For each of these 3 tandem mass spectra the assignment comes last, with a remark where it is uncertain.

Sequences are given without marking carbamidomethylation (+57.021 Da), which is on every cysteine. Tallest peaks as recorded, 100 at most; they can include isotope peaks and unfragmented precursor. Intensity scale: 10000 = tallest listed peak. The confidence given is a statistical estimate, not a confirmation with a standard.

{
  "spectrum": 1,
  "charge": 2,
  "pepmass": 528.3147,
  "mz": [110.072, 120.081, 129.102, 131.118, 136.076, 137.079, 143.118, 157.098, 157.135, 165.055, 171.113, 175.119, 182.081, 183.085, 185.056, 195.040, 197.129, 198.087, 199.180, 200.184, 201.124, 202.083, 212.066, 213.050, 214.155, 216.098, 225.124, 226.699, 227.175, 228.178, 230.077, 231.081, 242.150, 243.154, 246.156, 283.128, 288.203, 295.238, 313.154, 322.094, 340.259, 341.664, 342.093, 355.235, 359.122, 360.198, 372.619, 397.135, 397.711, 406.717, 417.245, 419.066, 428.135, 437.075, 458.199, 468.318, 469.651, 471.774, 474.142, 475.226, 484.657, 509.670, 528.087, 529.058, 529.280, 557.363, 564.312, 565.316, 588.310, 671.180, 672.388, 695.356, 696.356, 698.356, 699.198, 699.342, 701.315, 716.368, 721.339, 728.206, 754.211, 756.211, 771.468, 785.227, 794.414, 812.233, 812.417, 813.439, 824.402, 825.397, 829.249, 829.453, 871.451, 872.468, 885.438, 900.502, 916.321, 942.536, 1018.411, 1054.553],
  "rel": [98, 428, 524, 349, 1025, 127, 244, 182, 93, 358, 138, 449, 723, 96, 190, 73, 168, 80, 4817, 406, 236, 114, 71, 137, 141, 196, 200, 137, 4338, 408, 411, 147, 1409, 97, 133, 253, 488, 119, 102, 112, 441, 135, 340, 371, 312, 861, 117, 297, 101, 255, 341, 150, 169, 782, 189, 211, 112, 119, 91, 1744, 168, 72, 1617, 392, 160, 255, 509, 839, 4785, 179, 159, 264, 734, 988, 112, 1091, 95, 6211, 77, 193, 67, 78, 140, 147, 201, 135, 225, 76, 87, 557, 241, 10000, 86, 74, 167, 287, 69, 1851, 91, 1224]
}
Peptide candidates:
#1 LLQIGNELR (prob. 90%)
Error: +1.3 ppm | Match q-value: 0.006
Ions assigned: 143.118 = int IG-28; 171.113 = int IG; 175.119 = y1; 199.180 = a2; 200.184 = a2 13C; 214.155 = int LQ-28; 227.175 = b2; 228.178 = b2 13C; 242.150 = int LQ; 243.154 = int LQ 13C; 288.203 = y2; 355.235 = b3; 406.717 = y7-17^2; 417.245 = y3; 468.318 = b4; 471.774 = y8^2; 588.310 = y5; 829.453 = y7; 942.536 = y8

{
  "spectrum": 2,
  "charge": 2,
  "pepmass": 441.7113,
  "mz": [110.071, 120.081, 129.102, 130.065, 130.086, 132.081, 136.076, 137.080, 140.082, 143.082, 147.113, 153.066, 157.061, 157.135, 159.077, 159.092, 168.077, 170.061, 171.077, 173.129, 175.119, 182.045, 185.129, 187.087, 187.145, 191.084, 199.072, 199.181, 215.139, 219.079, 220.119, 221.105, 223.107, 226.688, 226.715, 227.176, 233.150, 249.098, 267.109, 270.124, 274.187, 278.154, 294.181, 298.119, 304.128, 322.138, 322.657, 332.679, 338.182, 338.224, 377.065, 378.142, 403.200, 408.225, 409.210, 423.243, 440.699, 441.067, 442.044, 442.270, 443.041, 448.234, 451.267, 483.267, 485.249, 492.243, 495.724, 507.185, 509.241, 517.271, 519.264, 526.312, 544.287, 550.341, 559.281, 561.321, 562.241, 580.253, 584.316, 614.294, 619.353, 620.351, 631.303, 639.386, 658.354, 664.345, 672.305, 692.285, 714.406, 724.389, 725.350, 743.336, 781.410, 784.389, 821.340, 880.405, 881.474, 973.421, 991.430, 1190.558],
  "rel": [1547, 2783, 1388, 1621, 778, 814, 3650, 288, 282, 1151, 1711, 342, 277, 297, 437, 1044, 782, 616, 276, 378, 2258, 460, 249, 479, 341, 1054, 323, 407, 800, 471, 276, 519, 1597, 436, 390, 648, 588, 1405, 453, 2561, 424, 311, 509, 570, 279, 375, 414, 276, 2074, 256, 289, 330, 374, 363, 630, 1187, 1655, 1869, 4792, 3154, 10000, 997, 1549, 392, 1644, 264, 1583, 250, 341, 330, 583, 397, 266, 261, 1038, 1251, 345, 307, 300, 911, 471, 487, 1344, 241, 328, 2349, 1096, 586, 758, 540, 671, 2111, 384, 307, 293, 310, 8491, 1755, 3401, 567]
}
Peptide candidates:
#1 SMFQDVR (prob. 65%)
Ions assigned: 120.081 = immonium F; 175.119 = y1; 191.084 = a2; 219.079 = b2; 274.187 = y2; 332.679 = y5^2; 517.271 = y4; 664.345 = y5

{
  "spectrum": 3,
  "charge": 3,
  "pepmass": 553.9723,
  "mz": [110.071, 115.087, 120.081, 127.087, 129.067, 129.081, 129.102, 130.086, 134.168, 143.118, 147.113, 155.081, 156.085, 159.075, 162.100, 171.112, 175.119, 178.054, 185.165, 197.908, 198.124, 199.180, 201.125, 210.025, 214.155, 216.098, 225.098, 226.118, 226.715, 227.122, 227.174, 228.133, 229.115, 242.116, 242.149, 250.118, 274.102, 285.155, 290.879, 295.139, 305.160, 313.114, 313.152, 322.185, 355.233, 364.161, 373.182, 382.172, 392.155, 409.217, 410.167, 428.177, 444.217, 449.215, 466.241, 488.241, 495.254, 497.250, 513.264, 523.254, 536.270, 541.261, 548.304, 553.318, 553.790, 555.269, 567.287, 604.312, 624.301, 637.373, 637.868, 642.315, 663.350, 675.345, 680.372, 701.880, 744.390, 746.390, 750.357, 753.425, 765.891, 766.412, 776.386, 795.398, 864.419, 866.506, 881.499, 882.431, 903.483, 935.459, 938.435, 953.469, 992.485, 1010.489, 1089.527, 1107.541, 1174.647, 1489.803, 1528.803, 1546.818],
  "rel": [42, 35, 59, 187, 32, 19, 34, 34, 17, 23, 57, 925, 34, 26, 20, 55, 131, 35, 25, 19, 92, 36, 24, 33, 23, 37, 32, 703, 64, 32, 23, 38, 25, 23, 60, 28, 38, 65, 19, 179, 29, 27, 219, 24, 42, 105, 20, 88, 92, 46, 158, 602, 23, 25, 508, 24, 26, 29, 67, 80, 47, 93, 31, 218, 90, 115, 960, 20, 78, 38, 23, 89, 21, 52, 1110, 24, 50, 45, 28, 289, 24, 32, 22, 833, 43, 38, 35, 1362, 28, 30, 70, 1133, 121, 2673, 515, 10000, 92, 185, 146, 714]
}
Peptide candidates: none found

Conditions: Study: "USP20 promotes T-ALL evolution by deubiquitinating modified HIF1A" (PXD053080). Organism of origin: Homo sapiens. enzyme=trypsin. MS/MS acquired on Orbitrap Exploris 480. Peaks come from MaxQuant's processed lists, in which most multiply charged fragments are given as 1+.